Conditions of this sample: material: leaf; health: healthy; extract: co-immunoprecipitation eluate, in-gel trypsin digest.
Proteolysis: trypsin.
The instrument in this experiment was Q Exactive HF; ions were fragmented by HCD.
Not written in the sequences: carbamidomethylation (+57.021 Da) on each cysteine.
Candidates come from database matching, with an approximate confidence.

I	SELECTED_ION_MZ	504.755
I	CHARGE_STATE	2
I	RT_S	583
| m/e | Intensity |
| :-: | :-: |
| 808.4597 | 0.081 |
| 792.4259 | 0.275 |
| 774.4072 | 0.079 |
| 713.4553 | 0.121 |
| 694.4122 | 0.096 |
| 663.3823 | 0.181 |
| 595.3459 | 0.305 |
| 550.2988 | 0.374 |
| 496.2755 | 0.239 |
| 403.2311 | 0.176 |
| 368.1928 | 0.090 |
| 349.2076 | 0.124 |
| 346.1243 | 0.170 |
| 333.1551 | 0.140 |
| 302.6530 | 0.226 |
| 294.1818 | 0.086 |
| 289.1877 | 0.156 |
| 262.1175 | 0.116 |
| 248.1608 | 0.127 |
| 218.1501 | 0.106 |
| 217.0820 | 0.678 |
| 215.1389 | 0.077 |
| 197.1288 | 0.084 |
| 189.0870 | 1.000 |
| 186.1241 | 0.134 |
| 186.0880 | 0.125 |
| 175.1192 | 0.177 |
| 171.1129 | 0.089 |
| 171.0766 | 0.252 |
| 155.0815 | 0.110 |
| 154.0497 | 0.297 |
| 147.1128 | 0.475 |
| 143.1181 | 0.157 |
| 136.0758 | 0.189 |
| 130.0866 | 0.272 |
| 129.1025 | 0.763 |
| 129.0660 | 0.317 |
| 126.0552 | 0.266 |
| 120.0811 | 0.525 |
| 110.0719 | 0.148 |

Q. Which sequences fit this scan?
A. SEEIFNAAK (high, 99%)

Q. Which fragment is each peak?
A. y1 (147.1128), y2 (218.1501), y3 (289.1877), y4 (403.2311), y5 (550.2988), y6 (663.3823), y7 (792.4259), b2 (217.0820), b3 (346.1243), y1-H2O (129.1025), y1-NH3 (130.0866), a2 (189.0870), int. NA (186.0880), int. FN (262.1175), int. FNA (333.1551), imm F (120.0811)

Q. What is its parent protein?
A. Glutamate-1-semialdehyde 2,1-aminomutase, chloroplastic (LOC100845106, I1I8X4), residues 51 to 59.